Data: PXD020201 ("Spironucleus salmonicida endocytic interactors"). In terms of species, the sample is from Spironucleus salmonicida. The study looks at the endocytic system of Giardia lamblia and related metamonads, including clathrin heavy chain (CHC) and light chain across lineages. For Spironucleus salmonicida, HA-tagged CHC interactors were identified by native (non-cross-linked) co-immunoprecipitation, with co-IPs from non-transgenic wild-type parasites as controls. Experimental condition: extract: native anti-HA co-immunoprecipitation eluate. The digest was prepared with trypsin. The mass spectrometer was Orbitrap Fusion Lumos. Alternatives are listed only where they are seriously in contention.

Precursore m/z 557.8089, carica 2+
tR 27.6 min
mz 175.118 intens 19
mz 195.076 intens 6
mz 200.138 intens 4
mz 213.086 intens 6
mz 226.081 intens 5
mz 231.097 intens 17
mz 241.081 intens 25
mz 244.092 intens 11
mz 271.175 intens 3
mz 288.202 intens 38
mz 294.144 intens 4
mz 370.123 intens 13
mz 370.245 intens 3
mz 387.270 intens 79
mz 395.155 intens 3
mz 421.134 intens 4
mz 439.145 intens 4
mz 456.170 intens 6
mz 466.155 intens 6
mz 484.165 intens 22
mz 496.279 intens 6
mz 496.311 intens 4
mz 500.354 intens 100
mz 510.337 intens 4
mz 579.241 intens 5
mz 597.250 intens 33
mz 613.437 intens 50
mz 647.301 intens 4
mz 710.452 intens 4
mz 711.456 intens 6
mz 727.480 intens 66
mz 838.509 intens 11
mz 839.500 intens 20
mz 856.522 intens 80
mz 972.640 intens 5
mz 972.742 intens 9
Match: EEENLLVLR, firm
PTMs: none; Chemical formula: C48H83N13O17; Precursor mass error: +0.2 ppm; Cleavages seen: 7 of 8; Species: Spironucleus salmonicida; Precursor neutral mass: 1113.603 Da; Order not shown by the fragments: none
Fragment annotation:
- 175.118: y(1)
- 288.202: y(2)
- 387.270: y(3)
- 500.354: y(4)
- 613.437: y(5)
- 727.480: y(6)
- 856.522: y(7)
- 271.175: y(2)-NH3
- 370.245: y(3)-NH3
- 710.452: y(6)-NH3
- 838.509: y(7)-H2O
- 839.500: y(7)-NH3
- 241.081: b(2)-H2O
- 370.123: b(3)-H2O
- 484.165: b(4)-H2O
- 597.250: b(5)-H2O
- 231.097: a(2)
- 226.081: internal EN-H2O
- 244.092: internal EN